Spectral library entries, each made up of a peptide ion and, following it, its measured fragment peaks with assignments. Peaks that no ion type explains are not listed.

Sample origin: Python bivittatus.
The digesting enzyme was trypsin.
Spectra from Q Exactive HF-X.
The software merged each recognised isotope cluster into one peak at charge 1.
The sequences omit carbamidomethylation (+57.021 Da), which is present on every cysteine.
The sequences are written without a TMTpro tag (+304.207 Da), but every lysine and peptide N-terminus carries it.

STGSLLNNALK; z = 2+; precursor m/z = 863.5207
305.214[56] "whole tag"
392.246[68] "b1"
451.319[203] "y1"
493.294[34] "b2"
550.315[20] "b3"
564.404[91] "y2"
609.353[16] "a4"
635.441[67] "y3"
637.347[75] "b4"
722.436[35] "a5"
732.418[16] "b5-18"
749.484[53] "y4"
750.432[114] "b5"
846.500[18] "y5-17"
854.516[29] "precursor-18^2"
976.612[44] "y6"
977.555[62] "b7"
1089.694[19] "y7"
1091.600[98] "b8"
1162.637[125] "b9"
1176.730[13] "y8"
1233.746[28] "y9"
1247.727[16] "a10"
1258.694[17] "b10-17"
1275.722[98] "b10"
1334.798[33] "y10"
1726.033[999] "precursor"
Confidence in the match: very strong, 99%

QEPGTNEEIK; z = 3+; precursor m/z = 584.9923
155.081[70] "internal PG"
216.098[72] "internal TN"
226.082[60] "internal NE-18"
238.119[87] "internal PGT-18"
241.082[47] "internal EE-18"
244.093[92] "internal NE"
256.129[41] "internal PGT"
259.092[38] "internal EE"
305.214[153] "whole tag"
370.172[61] "internal PGTN"
373.135[40] "internal NEE"
405.278[88] "a1"
433.273[470] "b1"
451.320[999] "y1"
499.215[68] "internal PGTNE"
534.321[191] "a2"
562.316[999] "b2"
564.404[430] "y2"
675.436[58] "y3-18"
693.447[142] "y3"
716.390[174] "b4"
789.443[47] "a5"
799.427[91] "b5-18"
817.438[92] "b5"
822.489[40] "y4"
913.469[37] "b6-18"
931.480[51] "b6"
1060.523[79] "b7"
Confidence in the match: very strong, 99%

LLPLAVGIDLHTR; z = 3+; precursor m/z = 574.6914
110.072[44] "imm H"
143.118[70] "internal AV-28"
171.113[30] "internal AV"
175.119[62] "y1"
183.149[44] "internal LP-28"
211.144[34] "internal LP"
251.151[18] "internal LH"
276.167[45] "y2"
282.181[42] "internal PLA"
286.140[19] "internal GID"
305.214[18] "whole tag"
321.172[19] "y5^2"
390.303[36] "a1"
396.199[26] "y3-17"
413.226[67] "y3"
418.298[269] "b1"
503.387[26] "a2"
509.283[13] "y4-17"
526.310[249] "y4"
531.383[999] "b2"
624.310[22] "y5-17"
628.435[262] "b3"
641.336[179] "y5"
713.525[42] "a4"
741.519[293] "b4"
754.420[103] "y6"
784.563[19] "a5"
793.431[16] "y7-18"
794.415[28] "y7-17"
811.442[593] "y7"
812.556[260] "b5"
893.485[13] "y8-17"
910.511[222] "y8"
968.644[23] "b7"
981.548[186] "y9"
1094.632[41] "y10"
1191.684[29] "y11"
Confidence in the match: very strong, 99%

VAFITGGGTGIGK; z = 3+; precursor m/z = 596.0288
120.081[75] "imm F"
159.076[63] "internal TG"
198.087[70] "internal TGG-18"
216.098[60] "internal TGG"
273.119[60] "internal TGGG"
305.214[63] "whole tag"
376.288[43] "a1"
404.283[158] "b1"
438.268[52] "y7-18^2"
451.320[144] "y1"
475.319[277] "b2"
508.341[999] "y2"
594.393[68] "a3"
621.425[144] "y3"
622.388[751] "b3"
678.447[184] "y4"
707.477[50] "a4"
735.472[499] "b4"
818.508[174] "b5-18"
836.520[267] "b5"
893.541[70] "b6"
932.550[47] "b7-18"
1007.583[72] "b8"
1165.652[47] "b10"
Confidence in the match: very strong, 99%